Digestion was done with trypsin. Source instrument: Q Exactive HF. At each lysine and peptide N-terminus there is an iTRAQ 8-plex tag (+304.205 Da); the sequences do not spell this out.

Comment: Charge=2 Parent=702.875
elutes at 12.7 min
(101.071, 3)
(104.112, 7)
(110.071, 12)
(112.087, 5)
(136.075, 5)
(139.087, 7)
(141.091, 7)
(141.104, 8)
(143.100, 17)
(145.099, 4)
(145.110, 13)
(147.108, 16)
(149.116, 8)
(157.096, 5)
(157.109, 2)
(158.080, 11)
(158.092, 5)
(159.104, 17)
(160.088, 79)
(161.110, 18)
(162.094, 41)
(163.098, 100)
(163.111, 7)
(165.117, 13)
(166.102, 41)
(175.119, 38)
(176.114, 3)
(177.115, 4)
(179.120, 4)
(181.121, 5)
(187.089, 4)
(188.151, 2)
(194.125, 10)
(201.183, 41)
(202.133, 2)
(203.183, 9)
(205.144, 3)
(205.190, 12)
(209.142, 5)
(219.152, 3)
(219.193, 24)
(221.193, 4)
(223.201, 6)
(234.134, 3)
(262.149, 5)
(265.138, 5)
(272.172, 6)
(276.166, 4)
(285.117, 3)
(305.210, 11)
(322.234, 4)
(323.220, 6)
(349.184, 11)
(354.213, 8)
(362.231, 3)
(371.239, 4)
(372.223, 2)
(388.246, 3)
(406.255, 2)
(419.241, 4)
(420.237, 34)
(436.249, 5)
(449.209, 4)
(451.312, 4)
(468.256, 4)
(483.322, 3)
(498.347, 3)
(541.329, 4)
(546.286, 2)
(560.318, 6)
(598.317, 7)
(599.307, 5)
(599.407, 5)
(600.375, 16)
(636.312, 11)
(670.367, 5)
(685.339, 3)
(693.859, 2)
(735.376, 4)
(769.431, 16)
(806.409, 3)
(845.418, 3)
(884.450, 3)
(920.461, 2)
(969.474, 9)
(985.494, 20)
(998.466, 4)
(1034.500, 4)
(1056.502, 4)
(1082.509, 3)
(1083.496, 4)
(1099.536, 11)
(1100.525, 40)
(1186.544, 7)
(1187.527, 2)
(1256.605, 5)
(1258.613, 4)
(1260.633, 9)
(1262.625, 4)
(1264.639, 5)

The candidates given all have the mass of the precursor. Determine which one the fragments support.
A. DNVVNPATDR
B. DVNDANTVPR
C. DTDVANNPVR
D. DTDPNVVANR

Choose C, DTDVANNPVR. Matched b and y ions by option: 3 for A, 6 for B, 12 for C and 6 for D.

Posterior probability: 99%
Peaks accounted for: 112.087 imm(R-NH3), 157.109 y1-H2O, 158.092 y1-NH3, 175.119 y1, 305.210 cleaved tag, 354.213 y3-NH3, 371.239 y3, 420.237 b1, 468.256 y4-NH3, 636.312 b3, 670.367 y6, 693.859 prec-H2O²⁺, 735.376 b4, 769.431 y7, 806.409 b5, 884.450 y8, 920.461 b6, 985.494 y9, 1034.500 b7